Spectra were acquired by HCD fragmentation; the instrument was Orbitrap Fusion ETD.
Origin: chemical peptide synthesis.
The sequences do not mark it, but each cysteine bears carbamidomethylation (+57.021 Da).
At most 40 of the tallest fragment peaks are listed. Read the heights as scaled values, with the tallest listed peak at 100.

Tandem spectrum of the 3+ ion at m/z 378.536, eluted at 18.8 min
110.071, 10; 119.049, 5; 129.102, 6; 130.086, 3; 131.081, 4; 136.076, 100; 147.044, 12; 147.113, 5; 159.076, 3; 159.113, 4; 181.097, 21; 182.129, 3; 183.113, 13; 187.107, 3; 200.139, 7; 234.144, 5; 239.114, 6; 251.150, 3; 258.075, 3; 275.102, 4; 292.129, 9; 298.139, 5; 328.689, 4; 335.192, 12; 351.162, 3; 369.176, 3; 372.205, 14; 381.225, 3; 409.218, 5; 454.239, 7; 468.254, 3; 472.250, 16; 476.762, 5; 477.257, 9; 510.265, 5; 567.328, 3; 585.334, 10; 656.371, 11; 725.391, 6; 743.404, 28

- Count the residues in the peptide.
  The peptide has 10 residues.

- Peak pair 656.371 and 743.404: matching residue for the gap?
  That is a gap of 87.033, so it matches serine (S) (residue mass 87.032).

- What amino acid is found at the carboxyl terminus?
  Lysine [K].

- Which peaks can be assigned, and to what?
    110.071 H immonium
  129.102 y1-H2O
  130.086 y1-NH3
  131.081 int(SA-CO)
  136.076 Y immonium
  147.113 y1
  159.076 int(SA)
  159.113 int(VS-CO)
  187.107 int(VS)
  234.144 y2
  239.114 int(HT)
  251.150 int(LH)
  275.102 b2-NH3
  292.129 b2
  328.689 y6++
  335.192 y3
  372.205 y7++
  409.218 int(SALH)
  454.239 y4-H2O
  472.250 y4
  476.762 y9-H2O++
  477.257 y9-NH3++
  567.328 y5-H2O
  585.334 y5
  656.371 y6
  725.391 y7-H2O
  743.404 y7

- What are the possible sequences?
  YQVSALHTSK
Estimated confidence: very strong

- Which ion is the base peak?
  m/z 136.076 is labelled Y immonium, which refers to the immonium ion of tyrosine.

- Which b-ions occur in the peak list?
  b2.